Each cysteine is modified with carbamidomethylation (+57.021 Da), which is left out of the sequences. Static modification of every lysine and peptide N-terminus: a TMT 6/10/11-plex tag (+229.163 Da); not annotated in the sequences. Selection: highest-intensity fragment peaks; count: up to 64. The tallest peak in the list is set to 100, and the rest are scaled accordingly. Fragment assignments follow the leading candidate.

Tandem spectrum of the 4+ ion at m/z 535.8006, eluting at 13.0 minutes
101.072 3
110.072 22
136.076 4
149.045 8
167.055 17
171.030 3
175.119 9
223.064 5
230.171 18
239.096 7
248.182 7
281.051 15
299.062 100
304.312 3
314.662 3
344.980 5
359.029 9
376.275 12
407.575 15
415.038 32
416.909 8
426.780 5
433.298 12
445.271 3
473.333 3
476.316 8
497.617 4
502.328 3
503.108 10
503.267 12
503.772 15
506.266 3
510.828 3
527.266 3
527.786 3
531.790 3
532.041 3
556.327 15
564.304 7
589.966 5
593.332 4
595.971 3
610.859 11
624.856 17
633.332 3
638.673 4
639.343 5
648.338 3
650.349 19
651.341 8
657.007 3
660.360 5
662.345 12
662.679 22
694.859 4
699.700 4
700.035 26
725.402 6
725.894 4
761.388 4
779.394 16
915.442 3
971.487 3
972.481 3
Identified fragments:
ion	m/z
Q immonium	101.072
H immonium	110.072
whole tag	230.171
y1	376.275
b6^3	416.909
b3^2	426.780
y2	433.298
b4^2	476.316
b8^3	497.617
y7-H2O^2	506.266
b5^2	556.327
y3	593.332
b6^2	624.856
y4-NH3	633.332
y4	650.349
y5-H2O	761.388
y5	779.394
What it could be:
1. KQHVCHIEGCGK (prob. 0.99)
Modified residues: only the fixed ones
Molecular formula: C83[13C]12H157N24[15N]3O24S2
Explained intensity: 28%
Cleavages seen: 9 of 11
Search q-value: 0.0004
Species: Rattus norvegicus
Order not fixed by the main ion series: K1-H3

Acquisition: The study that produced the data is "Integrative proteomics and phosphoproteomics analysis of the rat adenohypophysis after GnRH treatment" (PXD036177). The sample originates from Rattus norvegicus. The protease here was trypsin. Acquisition details: instrument Q Exactive HF, fragmentation HCD.